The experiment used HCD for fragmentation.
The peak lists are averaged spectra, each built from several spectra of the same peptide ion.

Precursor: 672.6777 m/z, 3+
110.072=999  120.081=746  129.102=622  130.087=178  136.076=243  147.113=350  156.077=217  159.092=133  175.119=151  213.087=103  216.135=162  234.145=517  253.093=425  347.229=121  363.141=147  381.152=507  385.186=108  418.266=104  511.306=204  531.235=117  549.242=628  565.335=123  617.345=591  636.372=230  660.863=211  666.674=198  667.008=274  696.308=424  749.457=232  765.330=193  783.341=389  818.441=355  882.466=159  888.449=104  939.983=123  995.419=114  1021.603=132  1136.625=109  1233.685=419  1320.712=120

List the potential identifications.
HN(deam)GAPAFSPDGSKLAFALSK
Assignment confidence: 0.99
Other candidates: none found

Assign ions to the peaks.
147.113 y1, 234.145 y2, 347.229 y3, 418.266 y4, 565.335 y5, 636.372 y6, 749.457 y7, 1021.603 y10, 511.306 y10^2, 1136.625 y11, 1233.685 y12, 617.345 y12^2, 1320.712 y13, 660.863 y13^2, 818.441 y16^2, 882.466 y18^2, 939.983 y19^2, 253.093 b2, 381.152 b4, 549.242 b6, 696.308 b7, 783.341 b8, 995.419 b10, 129.102 y1-18, 130.087 y1-17, 216.135 y2-18, 363.141 b4-18, 531.235 b6-18, 765.330 b8-18, 666.674 prec-18^3, 667.008 prec-17^3, 213.087 int PD, 110.072 imm H, 120.081 imm F

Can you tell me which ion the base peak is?
The annotation at m/z 110.072 is imm H, which stands for the immonium ion of histidine.

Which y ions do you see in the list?
y1, y2, y3, y4, y5, y6, y7, y10, y11, y12, y13, y16, y18 and y19.